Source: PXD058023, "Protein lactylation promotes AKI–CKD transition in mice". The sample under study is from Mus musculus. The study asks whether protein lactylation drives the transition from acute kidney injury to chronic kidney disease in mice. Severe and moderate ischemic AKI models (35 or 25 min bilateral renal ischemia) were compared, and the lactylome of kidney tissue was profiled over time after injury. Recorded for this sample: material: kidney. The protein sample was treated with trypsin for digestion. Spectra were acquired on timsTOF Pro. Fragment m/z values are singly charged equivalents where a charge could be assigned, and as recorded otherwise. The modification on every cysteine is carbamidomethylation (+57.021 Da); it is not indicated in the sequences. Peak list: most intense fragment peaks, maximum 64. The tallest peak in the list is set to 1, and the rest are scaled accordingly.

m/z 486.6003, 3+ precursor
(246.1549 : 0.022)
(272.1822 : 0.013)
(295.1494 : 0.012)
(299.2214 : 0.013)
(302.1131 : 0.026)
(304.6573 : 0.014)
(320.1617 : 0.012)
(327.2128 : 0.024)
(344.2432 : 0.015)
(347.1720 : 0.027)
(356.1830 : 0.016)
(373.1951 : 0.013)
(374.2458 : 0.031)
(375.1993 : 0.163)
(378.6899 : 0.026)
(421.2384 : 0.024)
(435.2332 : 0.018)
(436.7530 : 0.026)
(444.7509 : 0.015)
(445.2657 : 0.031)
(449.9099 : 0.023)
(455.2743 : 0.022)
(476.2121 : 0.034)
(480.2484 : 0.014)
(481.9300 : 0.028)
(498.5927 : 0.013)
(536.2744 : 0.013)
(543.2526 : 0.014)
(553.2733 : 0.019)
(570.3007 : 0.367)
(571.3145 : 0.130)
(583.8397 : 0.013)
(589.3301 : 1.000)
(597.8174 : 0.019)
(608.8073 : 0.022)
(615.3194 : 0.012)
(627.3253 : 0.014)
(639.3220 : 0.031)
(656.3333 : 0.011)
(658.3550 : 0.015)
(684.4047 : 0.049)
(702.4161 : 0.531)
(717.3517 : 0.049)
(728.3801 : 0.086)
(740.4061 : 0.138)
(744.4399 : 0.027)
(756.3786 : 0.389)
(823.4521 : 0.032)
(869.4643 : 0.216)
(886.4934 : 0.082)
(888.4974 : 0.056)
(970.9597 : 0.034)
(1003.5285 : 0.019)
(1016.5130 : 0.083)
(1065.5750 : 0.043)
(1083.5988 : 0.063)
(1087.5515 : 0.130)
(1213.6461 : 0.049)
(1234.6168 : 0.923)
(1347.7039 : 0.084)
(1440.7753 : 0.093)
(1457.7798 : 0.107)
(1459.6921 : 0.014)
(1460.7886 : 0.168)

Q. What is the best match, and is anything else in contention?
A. RVAQDWLK[hydroxyisobutyryl]EAR - 0.90

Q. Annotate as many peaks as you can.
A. 246.1549 is y2; 299.2214 is a3; 302.1131 is DW internal; 327.2128 is b3; 375.1993 is y3; 378.6899 is b6^2; 435.2332 is b7^2; 444.7509 is y6^2; 455.2743 is b4; 553.2733 is b5-17; 570.3007 is b5; 571.3145 is y4-18; 589.3301 is y4; 597.8174 is b9-18^2; 684.4047 is y5-18; 702.4161 is y5; 728.3801 is a6; 756.3786 is b6; 869.4643 is b7; 888.4974 is y6; 1003.5285 is y7; 1065.5750 is b8-18; 1083.5988 is b8; 1457.7798 is prec